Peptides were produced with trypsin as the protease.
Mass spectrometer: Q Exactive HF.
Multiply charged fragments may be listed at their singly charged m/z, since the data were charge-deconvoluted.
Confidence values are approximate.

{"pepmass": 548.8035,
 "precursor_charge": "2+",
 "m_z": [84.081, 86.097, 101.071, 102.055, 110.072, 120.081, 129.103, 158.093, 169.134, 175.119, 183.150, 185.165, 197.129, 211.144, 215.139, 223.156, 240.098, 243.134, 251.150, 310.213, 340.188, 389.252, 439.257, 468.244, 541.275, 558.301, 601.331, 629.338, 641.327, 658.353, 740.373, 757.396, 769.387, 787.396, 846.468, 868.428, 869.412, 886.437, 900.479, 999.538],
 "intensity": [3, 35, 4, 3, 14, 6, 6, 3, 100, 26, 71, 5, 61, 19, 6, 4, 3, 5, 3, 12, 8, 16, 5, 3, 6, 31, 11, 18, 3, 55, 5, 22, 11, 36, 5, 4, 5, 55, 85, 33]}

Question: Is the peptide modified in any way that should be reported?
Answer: No modification to report.

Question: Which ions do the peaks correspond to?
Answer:
86.097  L/I immonium
102.055  E immonium
158.093  y1-NH3
169.134  a2
175.119  y1
197.129  b2
215.139  int. IT
243.134  int. LE
310.213  b3
389.252  y3
439.257  b4
601.331  y5
641.327  y6-NH3
658.353  y6
769.387  y7-H2O
787.396  y7
900.479  y8

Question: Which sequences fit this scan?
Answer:
* PVLEGPDITR - 99%